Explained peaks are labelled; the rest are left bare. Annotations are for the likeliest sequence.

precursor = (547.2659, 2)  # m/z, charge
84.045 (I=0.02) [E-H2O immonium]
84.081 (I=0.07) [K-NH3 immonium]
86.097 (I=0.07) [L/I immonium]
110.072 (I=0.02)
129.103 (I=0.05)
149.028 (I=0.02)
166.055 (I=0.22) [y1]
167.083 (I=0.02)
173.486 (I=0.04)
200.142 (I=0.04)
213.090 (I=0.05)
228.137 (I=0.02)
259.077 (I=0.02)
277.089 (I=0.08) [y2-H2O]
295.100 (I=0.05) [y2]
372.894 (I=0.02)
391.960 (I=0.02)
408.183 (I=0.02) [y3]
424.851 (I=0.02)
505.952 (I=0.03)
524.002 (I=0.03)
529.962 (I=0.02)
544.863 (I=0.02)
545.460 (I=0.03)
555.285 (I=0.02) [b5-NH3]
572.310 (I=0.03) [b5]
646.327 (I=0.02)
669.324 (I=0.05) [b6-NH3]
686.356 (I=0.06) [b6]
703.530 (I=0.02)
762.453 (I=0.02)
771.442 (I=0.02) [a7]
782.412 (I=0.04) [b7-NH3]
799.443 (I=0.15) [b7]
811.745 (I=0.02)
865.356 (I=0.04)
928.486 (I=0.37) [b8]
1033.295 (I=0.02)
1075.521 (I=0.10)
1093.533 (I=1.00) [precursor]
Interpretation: KTDLNNLEM[+15.9949], 99%
Molecular formula: C44H76N12O18S
Error: +4.7 ppm
Taxon: Homo sapiens
Residues the ladder does not order: K1-N5

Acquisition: organism=Homo sapiens. Sample conditions: run type: fraction series; strain: SK-N-MC expressing HLA-A*02:01; material: cells; health: Ewing sarcoma; treatment: untreated; extract: HLA class I peptides (bb7.2 immunoprecipitation); fraction: 8. No enzymatic digestion preceded the measurement of these peptides. Mass spectrometer: Orbitrap Fusion.